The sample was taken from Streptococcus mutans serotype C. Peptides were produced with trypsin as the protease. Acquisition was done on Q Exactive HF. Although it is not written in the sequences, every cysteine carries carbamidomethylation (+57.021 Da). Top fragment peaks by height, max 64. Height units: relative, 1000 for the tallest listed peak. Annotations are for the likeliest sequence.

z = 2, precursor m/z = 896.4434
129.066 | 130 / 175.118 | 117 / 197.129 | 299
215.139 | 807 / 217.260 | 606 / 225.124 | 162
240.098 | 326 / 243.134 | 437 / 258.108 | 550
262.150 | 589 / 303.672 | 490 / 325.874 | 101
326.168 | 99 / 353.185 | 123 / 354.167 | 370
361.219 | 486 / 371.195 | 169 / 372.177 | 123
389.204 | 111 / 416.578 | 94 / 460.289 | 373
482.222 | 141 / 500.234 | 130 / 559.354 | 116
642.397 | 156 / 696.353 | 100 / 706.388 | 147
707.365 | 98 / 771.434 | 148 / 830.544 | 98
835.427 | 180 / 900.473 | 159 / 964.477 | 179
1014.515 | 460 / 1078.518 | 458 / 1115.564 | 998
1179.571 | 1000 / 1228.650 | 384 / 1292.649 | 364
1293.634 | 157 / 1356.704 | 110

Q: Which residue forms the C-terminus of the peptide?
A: Arginine, written R.

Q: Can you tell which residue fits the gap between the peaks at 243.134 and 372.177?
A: Here the gap is 129.043, a match for glutamate (E) with its residue mass of 129.043.

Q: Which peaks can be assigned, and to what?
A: y1 +R 175.118; y2 +S 262.150; y3 +V 361.219; y4 +V 460.289; y5 +V 559.354; y6 +M[+15.9949] 706.388; y7 +E 835.427; y8 +E 964.477; y9 +N 1078.518; y10 +T 1179.571; y11 +L 1292.649; b2 +EI 243.134; b3 +E 372.177; b4 +Q 500.234; y6-CH4SO 642.397; y7-CH4SO 771.434; y8-CH4SO 900.473; y9-CH4SO 1014.515; y10-CH4SO 1115.564; y11-CH4SO 1228.650; y12-CH4SO 1356.704; b2-H2O 225.124; b3-H2O 354.167; b4-H2O 482.222; b6-H2O 696.353; a2 215.139; int(EQ-H2O) 240.098; int(EQ) 258.108; int(IEQ) 371.195

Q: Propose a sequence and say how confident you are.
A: EIEQLTNEEM[+15.9949]VVVSR (near certain)

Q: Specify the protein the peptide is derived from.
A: Phosphoenolpyruvate carboxylase (ppc, Q8DV10), residues 60 to 74.

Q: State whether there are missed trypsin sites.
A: Count: 0.

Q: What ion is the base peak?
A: The peak at m/z 1179.571 belongs to y10, i.e. the last 10 residues (TNEEMVVVSR), charge 1+.